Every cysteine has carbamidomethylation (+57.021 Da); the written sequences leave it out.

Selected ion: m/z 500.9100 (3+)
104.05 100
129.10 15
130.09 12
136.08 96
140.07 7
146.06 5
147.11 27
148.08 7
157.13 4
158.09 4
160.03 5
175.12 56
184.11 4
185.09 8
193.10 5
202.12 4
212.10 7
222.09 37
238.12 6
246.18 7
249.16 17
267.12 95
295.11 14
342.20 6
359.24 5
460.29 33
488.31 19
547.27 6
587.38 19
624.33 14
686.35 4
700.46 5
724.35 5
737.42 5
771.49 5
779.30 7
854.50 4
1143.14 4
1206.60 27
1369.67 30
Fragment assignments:
104.05	M immonium
136.08	Y immonium
158.09	y1-NH3
175.12	y1
267.12	a2
295.11	b2
359.24	y3
460.29	y4
547.27	y9^2
779.30	b6
1206.60	y10
1369.67	y11
Suggested sequence: MYLGYEYVTAIR, carrying a sodium ion in place of a proton (+21.982 Da) at an undetermined site
Confidence: 0.90
Species: Homo sapiens

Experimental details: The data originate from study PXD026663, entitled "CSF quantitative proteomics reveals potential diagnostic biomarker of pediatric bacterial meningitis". The sample derives from Homo sapiens. CSF 50 ul, RapigestSF denaturation, DTT reduction, IAM alkylation, overnight trypsin digestion, desalting; nanoLC (EASY-nLC 1000) Q Exactive Plus, 120 min gradient, DDA HCD. Sample conditions: material: cerebrospinal fluid. Digestion protease: trypsin. Charge deconvolution was applied to those fragments whose charge was readable.